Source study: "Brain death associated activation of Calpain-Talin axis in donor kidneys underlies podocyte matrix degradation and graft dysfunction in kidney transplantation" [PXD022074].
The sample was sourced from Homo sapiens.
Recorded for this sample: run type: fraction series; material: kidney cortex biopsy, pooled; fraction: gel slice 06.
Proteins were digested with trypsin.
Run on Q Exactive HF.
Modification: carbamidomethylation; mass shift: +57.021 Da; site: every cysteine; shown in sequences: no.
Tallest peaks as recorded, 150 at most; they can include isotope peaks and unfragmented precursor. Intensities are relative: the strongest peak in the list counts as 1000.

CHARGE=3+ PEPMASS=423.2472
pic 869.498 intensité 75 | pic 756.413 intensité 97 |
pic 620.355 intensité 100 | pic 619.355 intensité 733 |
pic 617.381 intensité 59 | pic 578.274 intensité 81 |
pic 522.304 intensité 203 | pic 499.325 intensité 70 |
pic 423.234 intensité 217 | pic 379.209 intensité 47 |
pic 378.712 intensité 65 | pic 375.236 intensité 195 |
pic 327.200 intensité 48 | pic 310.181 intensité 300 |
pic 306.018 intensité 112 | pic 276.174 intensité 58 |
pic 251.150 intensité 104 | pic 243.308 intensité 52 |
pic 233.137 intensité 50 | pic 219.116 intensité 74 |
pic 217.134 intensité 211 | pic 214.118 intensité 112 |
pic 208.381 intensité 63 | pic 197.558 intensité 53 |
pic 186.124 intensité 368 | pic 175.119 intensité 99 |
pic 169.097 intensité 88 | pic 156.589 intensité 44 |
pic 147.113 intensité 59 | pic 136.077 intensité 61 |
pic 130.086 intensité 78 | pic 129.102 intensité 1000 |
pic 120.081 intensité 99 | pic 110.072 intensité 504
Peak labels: 175.119 is y1, 375.236 is y3, 522.304 is y4, 619.355 is y5, 310.181 is y5 2+, 756.413 is y6, 378.712 is y6 2+, 869.498 is y7, 186.124 is b2, 169.097 is b2-NH3, 214.118 is internal NV, 251.150 is internal IH, 327.200 is internal NVI, 110.072 is Imm-H, 120.081 is Imm-F, 620.355 is y5 iso1
What it could be:
- GKNVIHPFLSR - very high
Modifications: none
Elemental formula: C58H94N18O14
Calculated mass: 1266.7197 Da
Bonds covered: 7 of 10
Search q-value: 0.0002